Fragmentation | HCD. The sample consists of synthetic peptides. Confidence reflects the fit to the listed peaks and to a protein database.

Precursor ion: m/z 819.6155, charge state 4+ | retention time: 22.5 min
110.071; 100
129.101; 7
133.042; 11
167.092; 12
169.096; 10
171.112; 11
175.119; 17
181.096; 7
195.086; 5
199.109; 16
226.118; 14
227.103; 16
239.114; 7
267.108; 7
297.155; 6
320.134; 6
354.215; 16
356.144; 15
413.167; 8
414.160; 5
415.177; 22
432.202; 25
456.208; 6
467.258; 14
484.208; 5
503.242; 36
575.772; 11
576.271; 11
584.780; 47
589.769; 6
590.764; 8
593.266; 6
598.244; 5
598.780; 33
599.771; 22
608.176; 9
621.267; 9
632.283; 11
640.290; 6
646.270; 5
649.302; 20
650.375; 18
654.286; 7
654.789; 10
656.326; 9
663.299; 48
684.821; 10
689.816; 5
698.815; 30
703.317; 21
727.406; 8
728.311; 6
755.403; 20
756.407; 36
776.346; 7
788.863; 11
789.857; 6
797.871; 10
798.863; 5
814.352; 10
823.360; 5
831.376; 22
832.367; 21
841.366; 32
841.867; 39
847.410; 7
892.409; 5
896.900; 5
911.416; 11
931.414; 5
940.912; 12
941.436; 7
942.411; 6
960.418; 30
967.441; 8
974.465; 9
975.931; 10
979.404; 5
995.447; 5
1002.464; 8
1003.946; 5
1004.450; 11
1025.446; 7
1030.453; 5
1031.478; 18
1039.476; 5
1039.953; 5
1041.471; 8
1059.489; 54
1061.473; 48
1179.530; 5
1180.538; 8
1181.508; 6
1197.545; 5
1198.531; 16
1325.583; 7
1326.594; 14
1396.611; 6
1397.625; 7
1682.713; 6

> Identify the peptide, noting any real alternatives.
EERALGVC(cam)SGHEAPTPEEGAHTEQAEAPC(cam)R
Confidence in the match: 99%
Other possibilities: -

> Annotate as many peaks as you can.
110.071 is imm(H) | 133.042 is imm(C(cam)) | 167.092 is internal-GH-CO | 169.096 is internal-AP | 171.112 is internal-LG | 175.119 is y1 | 181.096 is internal-PT-H2O | 195.086 is internal-GH | 199.109 is internal-PT | 227.103 is internal-PE | 239.114 is internal-HT | 267.108 is internal-HE | 356.144 is internal-PEE | 413.167 is internal-PEEG | 415.177 is y3-NH3 | 432.202 is y3 | 503.242 is y4 | 589.769 is b11-H2O++ | 590.764 is y10-H2O++ | 598.780 is b11++ | 599.771 is y10++ | 621.267 is internal-PEEGAH | 632.283 is y5 | 654.286 is b12-H2O++ | 654.789 is b12-NH3++ | 656.326 is b6 | 663.299 is b12++ | 689.816 is b13-H2O++ | 698.815 is b13++ | 703.317 is y6 | 727.406 is a7 | 728.311 is y13++ | 755.403 is b7 | 788.863 is b15-H2O++ | 797.871 is b15++ | 814.352 is y7-NH3 | 831.376 is y7 | 832.367 is y15-H2O++ | 841.366 is y15++ | 841.867 is y15++ 13C | 931.414 is y17-H2O++ | 942.411 is y8-H2O | 960.418 is y8 | 975.931 is y18++ | 995.447 is b19-NH3++ | 1002.464 is b9 | 1003.946 is b19++ | 1004.450 is b19++ 13C | 1030.453 is b20-H2O++ | 1039.476 is b20++ | 1041.471 is b10-H2O | 1059.489 is b10 | 1061.473 is y9 | 1179.530 is b11-NH3 | 1180.538 is b11-NH3 13C | 1181.508 is y10-NH3 | 1198.531 is y10 | 1325.583 is b12 | 1326.594 is y12 | 1396.611 is b13 | 1397.625 is b13 13C

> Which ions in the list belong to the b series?
b6, b7, b9, b10, b11, b12, b13, b15, b19 and b20.

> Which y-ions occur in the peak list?
y1, y3, y4, y5, y6, y7, y8, y9, y10, y12, y13, y15 and y18.

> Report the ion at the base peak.
m/z 110.071 is due to imm(H), that is, the immonium ion of histidine.

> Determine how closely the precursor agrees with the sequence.
Calculated m/z 819.6165 implies an error of -1.2 ppm.